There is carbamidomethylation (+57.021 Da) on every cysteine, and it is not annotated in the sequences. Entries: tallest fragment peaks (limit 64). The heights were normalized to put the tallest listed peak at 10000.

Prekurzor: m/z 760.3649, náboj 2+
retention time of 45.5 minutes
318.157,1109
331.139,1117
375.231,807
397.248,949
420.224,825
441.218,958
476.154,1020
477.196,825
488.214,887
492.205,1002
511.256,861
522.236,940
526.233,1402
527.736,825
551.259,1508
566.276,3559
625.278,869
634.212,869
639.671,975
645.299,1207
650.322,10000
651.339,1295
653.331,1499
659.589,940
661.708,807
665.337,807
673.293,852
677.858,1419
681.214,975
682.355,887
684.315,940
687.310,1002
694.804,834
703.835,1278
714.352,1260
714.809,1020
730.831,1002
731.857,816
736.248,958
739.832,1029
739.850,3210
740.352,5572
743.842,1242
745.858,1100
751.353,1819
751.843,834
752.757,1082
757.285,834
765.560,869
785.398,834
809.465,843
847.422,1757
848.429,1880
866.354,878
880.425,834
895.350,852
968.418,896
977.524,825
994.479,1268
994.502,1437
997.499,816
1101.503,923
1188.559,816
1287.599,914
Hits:
  GYPAHFGQLECLK [0.99]
Modified residues: only the fixed ones; Formula: C69H102N18O19S; Calculated monoisotopic mass: 1518.7289 Da; Precursor mass error: -9.0 ppm; Intensity explained: 31%; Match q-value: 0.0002; Observed mass: 1518.715 Da; Peptide ends: one end was not made by the enzyme; Order not fixed by the main ion series: P3-A4, G7-E10, C11-L12
Identified fragments:
420.224	y3
526.233	b5
566.276	y9(2+)
650.322	y11(2+)
673.293	b6
687.310	b12(2+)
731.857	y12(2+)
751.353	parent-H2O(2+)
751.843	parent-NH3(2+)
847.422	y7
848.429	y7+i
994.502	y8

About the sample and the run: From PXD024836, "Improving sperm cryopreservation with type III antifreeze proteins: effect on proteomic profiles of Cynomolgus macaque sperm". Sample details: organism: Macaca fascicularis; material: sperm. Digestion protease: trypsin. Mass spectrometer: timsTOF Pro.